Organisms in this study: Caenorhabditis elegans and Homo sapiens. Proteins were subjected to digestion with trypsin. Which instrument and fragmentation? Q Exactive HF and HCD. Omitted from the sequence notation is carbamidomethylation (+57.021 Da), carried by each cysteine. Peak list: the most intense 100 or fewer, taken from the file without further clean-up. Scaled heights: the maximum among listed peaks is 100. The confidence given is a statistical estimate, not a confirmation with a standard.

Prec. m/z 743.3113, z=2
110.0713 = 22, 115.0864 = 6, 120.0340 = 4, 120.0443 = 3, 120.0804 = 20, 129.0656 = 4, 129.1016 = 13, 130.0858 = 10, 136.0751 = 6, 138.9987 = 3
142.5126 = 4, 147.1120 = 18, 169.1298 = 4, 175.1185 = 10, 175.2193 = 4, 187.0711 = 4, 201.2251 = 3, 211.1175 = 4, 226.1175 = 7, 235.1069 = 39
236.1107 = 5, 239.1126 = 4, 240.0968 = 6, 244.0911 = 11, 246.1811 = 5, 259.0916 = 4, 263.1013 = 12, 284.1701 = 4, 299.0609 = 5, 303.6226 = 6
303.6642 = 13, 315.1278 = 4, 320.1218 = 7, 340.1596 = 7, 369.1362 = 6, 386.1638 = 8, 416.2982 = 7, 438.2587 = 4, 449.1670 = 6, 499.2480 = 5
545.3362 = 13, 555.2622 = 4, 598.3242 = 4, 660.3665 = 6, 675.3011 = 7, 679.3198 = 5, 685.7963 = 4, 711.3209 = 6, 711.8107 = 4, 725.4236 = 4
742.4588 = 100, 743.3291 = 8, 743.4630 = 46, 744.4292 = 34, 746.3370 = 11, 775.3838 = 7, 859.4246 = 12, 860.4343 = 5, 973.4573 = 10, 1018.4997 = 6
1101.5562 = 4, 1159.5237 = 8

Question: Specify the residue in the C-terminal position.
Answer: Lysine [K].

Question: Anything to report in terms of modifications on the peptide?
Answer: Yes. Mods: deamidation on N1 and oxidation on M6.

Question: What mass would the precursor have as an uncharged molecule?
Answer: A neutral mass of 1484.608 Da follows from (m/z − 1.00728) × 2.

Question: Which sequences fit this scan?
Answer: {"N(deam)FGEDM(ox)DDERLK": 0.99}

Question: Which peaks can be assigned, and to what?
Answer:
- a2, 235.1069
- F immonium, 120.0804
- y1, 147.1120
- y1-H2O, 129.1016
- y4, 545.3362
- b2, 263.1013
- y1-NH3, 130.0858
- y8-CH4SO, 973.4573
- y10-CH4SO, 1159.5237
- y6, 775.3838
- b3, 320.1218
- y3, 416.2982
- y5, 660.3665
- b4, 449.1670
- a2 isotope, 236.1107
- y11++, 685.7963

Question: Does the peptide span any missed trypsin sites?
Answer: Cleavage was missed after R10, for a total of 1.

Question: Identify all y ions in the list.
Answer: y1, y3, y4, y5, y6 and y11.

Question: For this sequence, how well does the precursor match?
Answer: We calculate m/z 743.3117, so the error is -0.6 ppm.